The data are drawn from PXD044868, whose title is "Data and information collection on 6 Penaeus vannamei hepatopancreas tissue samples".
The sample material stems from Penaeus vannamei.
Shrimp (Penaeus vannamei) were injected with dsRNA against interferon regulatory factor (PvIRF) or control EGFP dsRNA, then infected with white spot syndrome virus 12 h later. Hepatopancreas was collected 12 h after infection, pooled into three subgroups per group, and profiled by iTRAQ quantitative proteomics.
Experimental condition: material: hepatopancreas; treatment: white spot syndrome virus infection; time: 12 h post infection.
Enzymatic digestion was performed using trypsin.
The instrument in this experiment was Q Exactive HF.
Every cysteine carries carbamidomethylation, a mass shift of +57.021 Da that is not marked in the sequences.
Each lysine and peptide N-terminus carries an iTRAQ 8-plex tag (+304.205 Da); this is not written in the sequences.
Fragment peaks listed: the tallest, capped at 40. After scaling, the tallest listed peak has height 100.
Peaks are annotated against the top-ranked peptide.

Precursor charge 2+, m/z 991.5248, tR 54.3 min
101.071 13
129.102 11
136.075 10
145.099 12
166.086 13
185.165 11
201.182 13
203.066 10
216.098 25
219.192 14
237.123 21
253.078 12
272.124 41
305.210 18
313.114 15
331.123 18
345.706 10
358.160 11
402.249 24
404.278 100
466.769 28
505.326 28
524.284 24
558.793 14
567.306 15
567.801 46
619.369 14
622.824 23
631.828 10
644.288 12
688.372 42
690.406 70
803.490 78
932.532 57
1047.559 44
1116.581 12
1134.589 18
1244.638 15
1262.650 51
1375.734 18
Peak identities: y1 (166.086) | y2 (237.123) | b1 (404.278) | b2 (505.326) | b4 (619.369) | b5 (690.406) | b6 (803.490) | b7 (932.532) | b8 (1047.559) | b9 (1134.589) | b10 (1262.650) | b11 (1375.734) | b9-H2O (1116.581) | b10-H2O (1244.638) | int. DS (203.066) | int. SQ (216.098) | int. VDG (272.124) | int. DSQ-H2O (313.114) | int. DSQ (331.123) | int. LED (358.160) | immonium Q (101.071) | whole tag (305.210)
Match: VTGGALEDSQLVDGVAF (0.99)
Mods: only the fixed ones; Chemical formula: C80[13C]7H140N21[15N]O30; Calculated monoisotopic mass: 1981.0311 Da; Precursor error: +2.0 ppm; Intensity explained: 68%; Cleavages seen: 12 of 16; Peptide ends: one end was not made by the enzyme